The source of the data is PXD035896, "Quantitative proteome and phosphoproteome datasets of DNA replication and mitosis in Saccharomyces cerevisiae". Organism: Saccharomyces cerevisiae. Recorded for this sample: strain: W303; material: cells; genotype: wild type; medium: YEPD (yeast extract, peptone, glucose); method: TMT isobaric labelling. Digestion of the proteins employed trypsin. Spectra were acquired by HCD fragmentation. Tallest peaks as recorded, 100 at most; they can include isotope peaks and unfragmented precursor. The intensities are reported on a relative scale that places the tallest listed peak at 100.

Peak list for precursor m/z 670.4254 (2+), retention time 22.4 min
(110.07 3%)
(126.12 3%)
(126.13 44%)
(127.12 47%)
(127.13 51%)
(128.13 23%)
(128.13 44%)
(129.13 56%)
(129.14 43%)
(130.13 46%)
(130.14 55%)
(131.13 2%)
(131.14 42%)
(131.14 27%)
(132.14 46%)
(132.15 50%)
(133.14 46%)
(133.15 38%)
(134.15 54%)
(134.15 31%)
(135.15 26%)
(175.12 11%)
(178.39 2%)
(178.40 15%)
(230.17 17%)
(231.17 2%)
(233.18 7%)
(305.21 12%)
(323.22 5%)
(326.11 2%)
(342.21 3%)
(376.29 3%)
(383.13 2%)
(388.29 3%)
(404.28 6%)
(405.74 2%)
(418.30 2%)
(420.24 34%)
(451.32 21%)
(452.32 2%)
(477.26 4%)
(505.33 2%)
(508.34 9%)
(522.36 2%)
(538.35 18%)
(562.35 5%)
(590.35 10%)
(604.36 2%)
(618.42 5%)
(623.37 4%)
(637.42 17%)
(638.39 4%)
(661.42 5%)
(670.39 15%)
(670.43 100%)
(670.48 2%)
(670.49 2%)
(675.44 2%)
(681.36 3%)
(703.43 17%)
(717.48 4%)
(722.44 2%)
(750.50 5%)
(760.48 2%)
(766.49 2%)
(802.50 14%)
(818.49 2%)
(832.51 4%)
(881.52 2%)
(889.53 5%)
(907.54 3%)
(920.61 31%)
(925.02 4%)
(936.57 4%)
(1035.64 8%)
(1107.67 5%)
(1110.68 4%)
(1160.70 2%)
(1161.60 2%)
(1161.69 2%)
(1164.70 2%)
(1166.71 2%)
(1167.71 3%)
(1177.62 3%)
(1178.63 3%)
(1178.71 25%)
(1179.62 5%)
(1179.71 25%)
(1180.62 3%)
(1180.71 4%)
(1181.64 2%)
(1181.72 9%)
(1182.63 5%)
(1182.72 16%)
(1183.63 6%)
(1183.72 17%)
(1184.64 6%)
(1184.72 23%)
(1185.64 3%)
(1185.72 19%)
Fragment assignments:
126.12 → reporter
126.13 → reporter
127.12 → reporter
127.13 → reporter
128.13 → reporter
128.13 → reporter
129.13 → reporter
129.14 → reporter
130.13 → reporter
130.14 → reporter
131.13 → reporter
131.14 → reporter
131.14 → reporter
132.14 → reporter
132.15 → reporter
133.14 → reporter
133.15 → reporter
134.15 → reporter
134.15 → reporter
135.15 → reporter
305.21 → whole tag
420.24 → b1
451.32 → y1
452.32 → y1 isotope
477.26 → b2
538.35 → y2
562.35 → a3
590.35 → b3
637.42 → y3
661.42 → precursor-18^2
670.43 → precursor^2
675.44 → a4
703.43 → b4
750.50 → y4
802.50 → b5
889.53 → b6
920.61 → y6
Ranking:
#1 (tmtpro)-DGLLVSK(tmtpro) 70%
#2 none of these 30%
Observed mass: 1338.836 Da